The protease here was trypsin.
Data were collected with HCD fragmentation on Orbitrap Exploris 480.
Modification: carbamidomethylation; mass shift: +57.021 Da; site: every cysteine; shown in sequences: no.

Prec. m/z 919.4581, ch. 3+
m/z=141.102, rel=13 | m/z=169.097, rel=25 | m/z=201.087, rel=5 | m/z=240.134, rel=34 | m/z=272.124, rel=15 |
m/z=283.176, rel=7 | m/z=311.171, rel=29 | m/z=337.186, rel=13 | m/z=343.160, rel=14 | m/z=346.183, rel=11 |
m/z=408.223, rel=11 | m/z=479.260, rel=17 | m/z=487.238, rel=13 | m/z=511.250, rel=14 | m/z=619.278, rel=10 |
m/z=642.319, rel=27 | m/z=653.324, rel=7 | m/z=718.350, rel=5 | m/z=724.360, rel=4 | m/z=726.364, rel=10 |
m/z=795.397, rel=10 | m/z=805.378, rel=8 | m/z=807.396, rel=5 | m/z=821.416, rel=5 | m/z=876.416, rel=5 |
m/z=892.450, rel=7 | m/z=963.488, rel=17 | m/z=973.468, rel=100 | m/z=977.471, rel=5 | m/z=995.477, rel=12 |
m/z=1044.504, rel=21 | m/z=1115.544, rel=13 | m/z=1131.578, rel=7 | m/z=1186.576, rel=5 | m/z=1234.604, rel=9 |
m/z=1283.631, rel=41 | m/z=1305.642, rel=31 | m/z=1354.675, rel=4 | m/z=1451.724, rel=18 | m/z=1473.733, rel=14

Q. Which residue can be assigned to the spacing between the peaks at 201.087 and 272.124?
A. Difference 71.037, in line with alanine (A) (residue mass 71.037).

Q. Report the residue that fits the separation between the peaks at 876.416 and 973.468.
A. The gap equals 97.052 and corresponds to proline (P), which has a residue mass of 97.053.

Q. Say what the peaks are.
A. 141.10 int(AP-CO), 169.10 int(AP), 201.09 b2, 240.13 int(AAP), 272.12 b3, 311.17 int(AAPA), 337.19 int(APAP), 343.16 b4, 346.18 y3, 408.22 int(PAAAP), 479.26 int(PAAAPA), 487.24 y10²⁺, 511.25 b6, 619.28 y6, 642.32 y14²⁺, 718.35 y7, 726.36 y16²⁺, 805.38 y8, 807.40 b9, 876.42 y9, 973.47 y10, 977.47 b11-H2O, 995.48 b11, 1044.50 y11, 1115.54 y12, 1186.58 y13, 1234.60 b14, 1283.63 y14, 1305.64 b15, 1354.68 y15, 1451.72 y16, 1473.73 b17

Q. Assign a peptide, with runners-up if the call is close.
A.
#1 AEAAPAPAQSTPAAAPAPAAAPASVSADGNR (prob. 99%)

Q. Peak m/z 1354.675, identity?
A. For m/z 1354.675, the assignment is y15: the last 15 residues (APAAAPASVSADGNR), charge 1+.

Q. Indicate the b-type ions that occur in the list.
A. b2, b3, b4, b6, b9, b11, b14, b15 and b17.

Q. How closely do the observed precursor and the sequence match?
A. A theoretical m/z of 919.4581 puts the error at 0.0 ppm.